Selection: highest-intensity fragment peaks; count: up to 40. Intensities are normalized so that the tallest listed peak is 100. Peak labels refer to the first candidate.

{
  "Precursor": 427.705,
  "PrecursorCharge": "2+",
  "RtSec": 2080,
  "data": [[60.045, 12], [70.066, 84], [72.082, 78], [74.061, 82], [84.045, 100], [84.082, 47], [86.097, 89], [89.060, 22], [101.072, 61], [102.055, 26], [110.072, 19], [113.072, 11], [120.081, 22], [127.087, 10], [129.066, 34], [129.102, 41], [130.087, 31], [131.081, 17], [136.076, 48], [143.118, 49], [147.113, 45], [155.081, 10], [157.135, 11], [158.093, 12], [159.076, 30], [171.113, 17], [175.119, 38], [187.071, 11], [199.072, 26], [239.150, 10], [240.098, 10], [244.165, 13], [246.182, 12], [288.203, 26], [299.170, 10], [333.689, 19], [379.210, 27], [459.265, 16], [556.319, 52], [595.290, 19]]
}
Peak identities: y1 +R (175.119), y3 +FG (379.210), y5 +SE (595.290), b2 +TG (159.076), y1-NH3 (158.093), a1 (74.061), a2 (131.081), imm(S) (60.045), imm(E-H2O) (84.045), imm(E) (102.055), imm(F) (120.081)
Potential peptides:
1) TGTSEFGR | 95%
PTMs: none
Calculated mass: 853.3930 Da
Cleavages seen: 4 of 7
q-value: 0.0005
Taxon: Mycolicibacterium smegmatis
Neutral mass: 853.395 Da
Order not fixed by the main ion series: T1-G2, S4-E5, F6-G7

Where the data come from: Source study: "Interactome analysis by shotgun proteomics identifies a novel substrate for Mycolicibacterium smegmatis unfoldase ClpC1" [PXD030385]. The sample under study is from Mycolicibacterium smegmatis MC2 155. The sample: strain: MC2155; treatment: anti-FLAG co-immunoprecipitation. Protein digestion was performed with trypsin. Recorded on Q Exactive.